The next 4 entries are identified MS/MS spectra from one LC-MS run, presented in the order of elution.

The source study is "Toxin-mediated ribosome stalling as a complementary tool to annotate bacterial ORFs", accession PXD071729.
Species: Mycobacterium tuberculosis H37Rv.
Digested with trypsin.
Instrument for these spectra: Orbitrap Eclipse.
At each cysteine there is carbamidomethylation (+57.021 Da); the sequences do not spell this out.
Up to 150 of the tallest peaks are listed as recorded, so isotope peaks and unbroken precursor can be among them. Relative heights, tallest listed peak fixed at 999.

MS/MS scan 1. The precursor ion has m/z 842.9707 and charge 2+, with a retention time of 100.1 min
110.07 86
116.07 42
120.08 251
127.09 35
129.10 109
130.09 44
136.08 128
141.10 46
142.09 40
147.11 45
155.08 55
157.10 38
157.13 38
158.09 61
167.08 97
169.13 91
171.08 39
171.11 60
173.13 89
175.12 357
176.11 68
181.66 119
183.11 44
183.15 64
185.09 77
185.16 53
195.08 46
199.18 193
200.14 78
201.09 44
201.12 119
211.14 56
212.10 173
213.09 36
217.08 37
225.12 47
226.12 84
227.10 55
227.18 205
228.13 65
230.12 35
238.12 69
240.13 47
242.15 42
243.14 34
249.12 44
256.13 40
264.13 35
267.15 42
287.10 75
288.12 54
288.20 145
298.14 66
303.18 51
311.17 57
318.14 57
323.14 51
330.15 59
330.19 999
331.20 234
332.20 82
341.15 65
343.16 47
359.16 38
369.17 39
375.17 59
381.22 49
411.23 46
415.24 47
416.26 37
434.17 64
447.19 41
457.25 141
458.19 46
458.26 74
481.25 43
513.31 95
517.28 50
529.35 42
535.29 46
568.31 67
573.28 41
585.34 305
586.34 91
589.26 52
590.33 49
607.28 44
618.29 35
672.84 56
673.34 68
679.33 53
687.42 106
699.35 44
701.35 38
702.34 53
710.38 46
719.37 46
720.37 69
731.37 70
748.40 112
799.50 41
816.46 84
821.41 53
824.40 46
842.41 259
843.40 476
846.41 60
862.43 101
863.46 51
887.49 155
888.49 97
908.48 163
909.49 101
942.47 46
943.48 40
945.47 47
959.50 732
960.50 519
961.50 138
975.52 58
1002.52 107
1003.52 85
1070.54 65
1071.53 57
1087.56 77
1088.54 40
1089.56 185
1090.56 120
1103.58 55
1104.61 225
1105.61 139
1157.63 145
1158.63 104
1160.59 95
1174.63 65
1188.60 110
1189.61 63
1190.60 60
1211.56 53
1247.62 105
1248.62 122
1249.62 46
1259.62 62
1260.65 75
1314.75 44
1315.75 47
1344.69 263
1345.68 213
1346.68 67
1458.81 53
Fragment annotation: {"175.12": "y1 +R", "303.18": "y2 +Q", "416.26": "y3 +L", "529.35": "y4 +L", "687.42": "y6 +SA", "816.46": "y7 +E", "887.49": "y8 +A", "1002.52": "y9 +D", "1089.56": "y10 +S", "1160.59": "y11 +A", "1247.62": "y12 +S", "1344.69": "y13 +P", "672.84": "y13^2+", "227.18": "b2 +LL", "158.09": "y1-NH3", "1071.53": "y10-H2O", "199.18": "a2", "238.12": "internal-PSA-H2O", "256.13": "internal-PSA", "288.12": "internal-AES", "343.16": "internal-PSAS", "359.16": "internal-AESA", "458.19": "internal-PSASD", "888.49": "y8 iso1", "1003.52": "y9 iso1", "1090.56": "y10 iso1", "1248.62": "y12 iso1", "1249.62": "y12 iso2", "1345.68": "y13 iso1", "1346.68": "y13 iso2"}
Assignment: LLLPSASDAESALLQR selected as M+1 [highly likely]
Formula: C73H126N20O25
Theoretical neutral mass: 1682.9203 Da
Intensity explained: 22%
Order taken from the database: S11-A12

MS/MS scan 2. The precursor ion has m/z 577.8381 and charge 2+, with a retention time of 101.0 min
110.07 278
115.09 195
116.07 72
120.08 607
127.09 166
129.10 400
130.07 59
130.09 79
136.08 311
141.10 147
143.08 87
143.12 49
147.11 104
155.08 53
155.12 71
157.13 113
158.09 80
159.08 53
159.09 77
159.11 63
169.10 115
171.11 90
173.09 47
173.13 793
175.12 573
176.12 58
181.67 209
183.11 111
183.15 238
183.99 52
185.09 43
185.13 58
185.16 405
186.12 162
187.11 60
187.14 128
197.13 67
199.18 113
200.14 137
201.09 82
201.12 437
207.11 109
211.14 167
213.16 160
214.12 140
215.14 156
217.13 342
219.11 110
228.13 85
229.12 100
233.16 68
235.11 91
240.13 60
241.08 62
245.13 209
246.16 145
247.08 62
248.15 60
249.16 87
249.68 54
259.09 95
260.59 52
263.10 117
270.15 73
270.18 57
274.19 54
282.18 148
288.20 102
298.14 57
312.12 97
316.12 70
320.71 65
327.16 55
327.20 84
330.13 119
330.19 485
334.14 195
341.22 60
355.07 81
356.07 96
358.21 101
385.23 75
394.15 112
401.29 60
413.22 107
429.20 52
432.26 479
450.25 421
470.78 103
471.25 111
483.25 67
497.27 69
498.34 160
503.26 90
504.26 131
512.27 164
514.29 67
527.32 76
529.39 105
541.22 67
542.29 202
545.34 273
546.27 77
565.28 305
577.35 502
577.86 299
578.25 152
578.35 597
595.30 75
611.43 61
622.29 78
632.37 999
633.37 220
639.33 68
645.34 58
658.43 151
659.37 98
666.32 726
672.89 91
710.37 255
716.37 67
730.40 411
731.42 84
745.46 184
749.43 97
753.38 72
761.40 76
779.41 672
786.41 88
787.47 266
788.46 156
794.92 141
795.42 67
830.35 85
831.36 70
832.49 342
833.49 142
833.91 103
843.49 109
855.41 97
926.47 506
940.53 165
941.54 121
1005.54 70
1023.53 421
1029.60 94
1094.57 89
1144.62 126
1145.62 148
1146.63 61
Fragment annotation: {"175.12": "y1 +R", "246.16": "y2 +A", "546.27": "y4 +WN", "659.37": "y5 +L", "330.19": "y5^2+", "730.40": "y6 +A", "843.49": "y7 +L", "940.53": "y8 +P", "470.78": "y8^2+", "215.14": "b2 +IT", "158.09": "y1-NH3", "197.13": "b2-H2O", "187.14": "a2", "159.09": "imm W", "176.12": "y1 iso1"}
Assignment: ITPLALWNAR [highly likely]
Formula: C54H87N15O13
Theoretical neutral mass: 1153.6608 Da
Precursor mass error: +0.8 ppm
Intensity explained: 11%
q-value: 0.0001
Order taken from the database: I1-T2, W7-N8
Further peaks fit a co-eluting peptide: LVEEAPAPFLTDFQR, charge 3, m/z 578.30; its peaks: b2 213.16, y3 450.25, b5 542.29, y4 565.28, b6 639.33, y5 666.32, b7 710.37, y6 779.41, y7 926.47, y8 1023.53, y9 1094.57

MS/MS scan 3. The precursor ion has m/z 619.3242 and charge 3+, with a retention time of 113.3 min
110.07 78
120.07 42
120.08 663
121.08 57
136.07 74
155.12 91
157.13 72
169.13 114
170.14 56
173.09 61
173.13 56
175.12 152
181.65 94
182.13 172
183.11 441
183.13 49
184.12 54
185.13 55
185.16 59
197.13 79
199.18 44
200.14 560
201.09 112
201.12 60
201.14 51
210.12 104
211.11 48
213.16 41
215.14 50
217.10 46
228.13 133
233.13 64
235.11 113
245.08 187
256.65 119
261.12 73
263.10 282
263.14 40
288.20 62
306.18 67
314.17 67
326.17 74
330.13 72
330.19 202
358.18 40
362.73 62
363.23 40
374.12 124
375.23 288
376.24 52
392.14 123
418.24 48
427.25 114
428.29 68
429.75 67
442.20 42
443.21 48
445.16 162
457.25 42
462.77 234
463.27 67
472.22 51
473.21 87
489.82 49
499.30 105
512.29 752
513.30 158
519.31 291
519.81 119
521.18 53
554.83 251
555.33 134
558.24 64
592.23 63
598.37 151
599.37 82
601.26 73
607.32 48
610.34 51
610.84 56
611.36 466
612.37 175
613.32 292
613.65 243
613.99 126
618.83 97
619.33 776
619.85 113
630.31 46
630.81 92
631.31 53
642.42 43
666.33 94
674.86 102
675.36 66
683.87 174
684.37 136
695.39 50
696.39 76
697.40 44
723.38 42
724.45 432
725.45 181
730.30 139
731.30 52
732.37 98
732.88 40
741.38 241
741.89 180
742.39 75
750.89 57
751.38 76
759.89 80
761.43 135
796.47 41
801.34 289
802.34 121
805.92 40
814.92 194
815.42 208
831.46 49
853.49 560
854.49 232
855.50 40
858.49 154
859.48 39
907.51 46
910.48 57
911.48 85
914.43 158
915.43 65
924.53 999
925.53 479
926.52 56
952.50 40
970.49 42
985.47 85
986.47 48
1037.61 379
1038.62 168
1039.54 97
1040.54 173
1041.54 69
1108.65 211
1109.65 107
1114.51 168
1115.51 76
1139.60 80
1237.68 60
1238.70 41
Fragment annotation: {"175.12": "y1 +R", "288.20": "y2 +I", "375.23": "y3 +S", "512.29": "y4 +H", "256.65": "y4^2+", "611.36": "y5 +V", "306.18": "y5^2+", "724.45": "y6 +L", "362.73": "y6^2+", "853.49": "y7 +E", "427.25": "y7^2+", "924.53": "y8 +A", "462.77": "y8^2+", "1037.61": "y9 +L", "519.31": "y9^2+", "1108.65": "y10 +A", "554.83": "y10^2+", "1237.68": "y11 +E", "683.87": "y12^2+ +E", "741.38": "y13^2+ +D", "814.92": "y14^2+ +F", "228.13": "b2 +QV", "418.24": "y7-H2O^2+", "610.34": "y11-H2O^2+", "210.12": "b2-H2O", "211.11": "b2-NH3", "358.18": "b3-NH3", "472.22": "b4-H2O", "473.21": "b4-NH3", "601.26": "b5-H2O", "730.30": "b6-H2O", "801.34": "b7-H2O", "914.43": "b8-H2O", "985.47": "b9-H2O", "1114.51": "b10-H2O", "200.14": "a2", "613.32": "prec-H2O^3+", "619.33": "prec^3+", "157.13": "internal-AL-CO", "173.09": "internal-EA-CO", "173.13": "internal-SI-CO", "183.11": "internal-SI-H2O", "185.13": "internal-AL", "185.16": "internal-LV-CO", "201.09": "internal-EA", "201.12": "internal-SI", "213.16": "internal-LV", "235.11": "internal-FD-CO", "245.08": "internal-DE", "263.10": "internal-FD", "314.17": "internal-EAL", "330.13": "internal-EEA", "374.12": "internal-DEE", "392.14": "internal-FDE", "445.16": "internal-DEEA", "521.18": "internal-FDEE", "110.07": "imm H", "120.08": "imm F", "121.08": "imm F iso1", "184.12": "internal-SI-H2O iso1", "201.14": "a2 iso1", "363.23": "y6^2+ iso1", "376.24": "y3 iso1", "463.27": "y8^2+ iso1", "513.30": "y4 iso1", "519.81": "y9^2+ iso1", "555.33": "y10^2+ iso1", "610.84": "y11-H2O^2+ iso1", "612.37": "y5 iso1", "613.65": "prec-H2O^3+ iso1", "613.99": "prec-H2O^3+ iso2", "684.37": "y12^2+ iso1", "725.45": "y6 iso1", "741.89": "y13^2+ iso1", "742.39": "y13^2+ iso2", "802.34": "b7-H2O iso1", "815.42": "y14^2+ iso1", "854.49": "y7 iso1", "855.50": "y7 iso2", "915.43": "b8-H2O iso1", "925.53": "y8 iso1", "926.52": "y8 iso2", "986.47": "b9-H2O iso1", "1038.62": "y9 iso1", "1109.65": "y10 iso1", "1115.51": "b10-H2O iso1"}
Assignment: QVFDEEALAELVHSIR [almost certain]
Formula: C82H130N22O27
Theoretical neutral mass: 1854.9476 Da
Precursor mass error: +1.7 ppm
Intensity explained: 77%
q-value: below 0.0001
Order taken from the database: Q1-V2

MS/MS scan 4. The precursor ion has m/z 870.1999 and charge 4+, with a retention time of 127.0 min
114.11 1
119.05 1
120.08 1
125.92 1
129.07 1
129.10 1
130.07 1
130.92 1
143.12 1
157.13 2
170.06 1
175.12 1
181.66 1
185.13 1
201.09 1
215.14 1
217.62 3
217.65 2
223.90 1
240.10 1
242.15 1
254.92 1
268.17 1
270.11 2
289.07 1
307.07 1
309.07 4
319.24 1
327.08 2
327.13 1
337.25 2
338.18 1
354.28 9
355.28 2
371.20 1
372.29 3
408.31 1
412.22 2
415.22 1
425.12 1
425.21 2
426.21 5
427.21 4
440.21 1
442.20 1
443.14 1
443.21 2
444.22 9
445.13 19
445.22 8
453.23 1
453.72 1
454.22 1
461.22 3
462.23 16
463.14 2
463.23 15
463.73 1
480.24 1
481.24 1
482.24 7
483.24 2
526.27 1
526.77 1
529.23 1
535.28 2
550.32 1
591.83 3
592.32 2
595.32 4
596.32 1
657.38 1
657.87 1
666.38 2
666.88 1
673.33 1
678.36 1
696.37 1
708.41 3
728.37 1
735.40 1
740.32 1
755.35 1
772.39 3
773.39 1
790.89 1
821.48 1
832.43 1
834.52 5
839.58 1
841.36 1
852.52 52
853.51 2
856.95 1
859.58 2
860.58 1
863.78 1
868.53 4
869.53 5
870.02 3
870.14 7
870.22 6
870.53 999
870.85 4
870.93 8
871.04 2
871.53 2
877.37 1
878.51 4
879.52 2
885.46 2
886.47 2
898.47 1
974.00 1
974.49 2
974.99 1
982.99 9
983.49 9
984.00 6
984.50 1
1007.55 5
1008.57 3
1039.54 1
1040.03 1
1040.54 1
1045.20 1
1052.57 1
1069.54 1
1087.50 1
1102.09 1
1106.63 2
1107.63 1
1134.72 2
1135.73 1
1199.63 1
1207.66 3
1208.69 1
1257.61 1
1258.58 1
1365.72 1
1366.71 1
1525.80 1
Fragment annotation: {"175.12": "y1 +R", "338.18": "y2 +Y", "425.21": "y3 +S", "482.24": "y4 +G", "595.32": "y5 +L", "708.41": "y6 +I", "821.48": "y7 +L", "878.51": "y8 +G", "1007.55": "y9 +E", "1106.63": "y10 +V", "1207.66": "y11 +T", "1365.72": "y13 +SA", "982.99": "y19^2+", "1039.54": "y20^2+ +L", "185.13": "b2 +AL", "673.33": "b7", "772.39": "b8 +V", "885.46": "b9 +I", "974.00": "y19-H2O^2+", "974.49": "y19-NH3^2+", "755.35": "b8-NH3", "1069.54": "b11-H2O", "157.13": "a2", "268.17": "internal-LPG", "270.11": "internal-PGD", "327.13": "internal-PGDG", "415.22": "internal-TLAE", "440.21": "internal-PGDGI", "483.24": "y4 iso1", "596.32": "y5 iso1", "773.39": "b8 iso1", "879.52": "y8 iso1", "886.47": "b9 iso1", "974.99": "y19-NH3^2+ iso1", "983.49": "y19^2+ iso1", "984.00": "y19^2+ iso2", "984.50": "y19^2+ iso3", "1107.63": "y10 iso1", "1366.71": "y13 iso1"}
Assignment: ALNSSEAVITTLAELPGDGICSATVEGLILGSYR [almost certain]
Formula: C150H249N39O53S
Theoretical neutral mass: 3476.7709 Da
Precursor mass error: -0.1 ppm
Intensity explained: 7%
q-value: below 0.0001
Order taken from the database: A1-L2, N3-A7, T10-E14, P16-C21, S22-A23